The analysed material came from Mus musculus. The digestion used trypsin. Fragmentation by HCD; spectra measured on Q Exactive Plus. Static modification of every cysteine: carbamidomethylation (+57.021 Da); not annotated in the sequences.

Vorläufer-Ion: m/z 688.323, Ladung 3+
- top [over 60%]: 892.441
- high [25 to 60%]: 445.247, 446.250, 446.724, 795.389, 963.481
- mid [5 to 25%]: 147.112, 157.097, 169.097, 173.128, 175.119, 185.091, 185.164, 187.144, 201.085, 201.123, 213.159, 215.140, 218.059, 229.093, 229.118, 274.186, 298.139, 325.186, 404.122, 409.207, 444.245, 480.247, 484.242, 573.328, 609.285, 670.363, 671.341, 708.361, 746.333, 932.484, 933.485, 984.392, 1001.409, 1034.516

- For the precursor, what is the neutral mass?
  The m/z less the proton mass (1.00728), all multiplied by 3, is 2061.947 Da.

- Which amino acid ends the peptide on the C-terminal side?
  Lysine (K)

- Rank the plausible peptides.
  GCGEVNGVNGGVAPSVEAFDK (99%)

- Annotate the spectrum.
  {"147.112": "y1", "409.207": "y3", "480.247": "y4", "609.285": "y5", "708.361": "y6", "795.389": "y7", "892.441": "y8", "446.724": "y8++", "963.481": "y9", "218.059": "b2", "404.122": "b4", "1001.409": "b11", "984.392": "b11-NH3", "157.097": "internal GV", "169.097": "internal AP", "185.091": "internal PS", "201.085": "internal EA", "201.123": "internal EV-CO", "229.093": "internal NGG", "229.118": "internal EV", "325.186": "internal GVAP", "484.242": "internal PSVEA"}

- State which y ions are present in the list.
  y1, y3, y4, y5, y6, y7, y8 and y9.

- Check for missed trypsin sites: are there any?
  It has none.

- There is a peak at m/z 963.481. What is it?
  At m/z 963.481: y9, corresponding to the last 9 residues (APSVEAFDK), charge 1+.